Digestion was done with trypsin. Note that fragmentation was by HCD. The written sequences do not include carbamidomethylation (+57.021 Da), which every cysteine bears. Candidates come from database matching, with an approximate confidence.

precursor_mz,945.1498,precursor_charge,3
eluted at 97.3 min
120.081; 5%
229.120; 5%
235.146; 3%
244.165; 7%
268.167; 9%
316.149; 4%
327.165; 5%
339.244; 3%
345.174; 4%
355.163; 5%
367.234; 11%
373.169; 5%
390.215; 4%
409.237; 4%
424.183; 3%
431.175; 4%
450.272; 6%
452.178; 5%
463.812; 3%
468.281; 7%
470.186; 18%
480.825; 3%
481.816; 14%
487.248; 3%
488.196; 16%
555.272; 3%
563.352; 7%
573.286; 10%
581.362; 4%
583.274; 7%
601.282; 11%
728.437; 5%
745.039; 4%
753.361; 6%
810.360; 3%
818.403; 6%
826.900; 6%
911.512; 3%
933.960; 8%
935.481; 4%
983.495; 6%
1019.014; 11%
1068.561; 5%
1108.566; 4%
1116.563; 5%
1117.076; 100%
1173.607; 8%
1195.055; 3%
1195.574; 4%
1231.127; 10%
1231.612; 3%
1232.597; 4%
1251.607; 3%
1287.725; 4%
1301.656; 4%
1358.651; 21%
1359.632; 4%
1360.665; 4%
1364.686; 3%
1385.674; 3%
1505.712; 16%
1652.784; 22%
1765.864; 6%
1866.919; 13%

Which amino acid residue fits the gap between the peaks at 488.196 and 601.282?
The step is 113.086; leucine or isoleucine (L/I) has residue mass 113.084 and matches it.

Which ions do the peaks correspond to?
mz,ion
120.081,immonium F
244.165,y2
268.167,internal-PVA
316.149,internal-N(deam)SL
345.174,a4
355.163,b4-18
367.234,internal-PVAV
373.169,b4
431.175,internal-N(deam)SLD
468.281,internal-PVAVT
470.186,b5-18
487.248,y4
488.196,b5
573.286,a6
581.362,internal-PVAVTI
583.274,b6-18
601.282,b6
753.361,y14^2
826.900,y15^2
933.960,y17^2
983.495,y18^2
1019.014,y19^2
1068.561,b11
1108.566,y21-17^2
1117.076,y21^2
1173.607,y22^2
1231.127,y23^2
1358.651,y13
1505.712,y14
1652.784,y15
1765.864,y16
1866.919,y17

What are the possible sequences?
GN(deam)SLDIPVAVTIFFGANDSALKDENPK
Match confidence: 0.99

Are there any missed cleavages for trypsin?
1, namely after K22.

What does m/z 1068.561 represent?
The signal at m/z 1068.561 is annotated b11: the first 11 residues (GNSLDIPVAVT), charge 1+.

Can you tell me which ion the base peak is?
Peak at m/z 1117.076, assigned y21^2: the last 21 residues (PVAVTIFFGANDSALKDENPK), charge 2+.

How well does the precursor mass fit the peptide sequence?
The theoretical value, m/z 945.1467, yields a relative error of +3.3 ppm.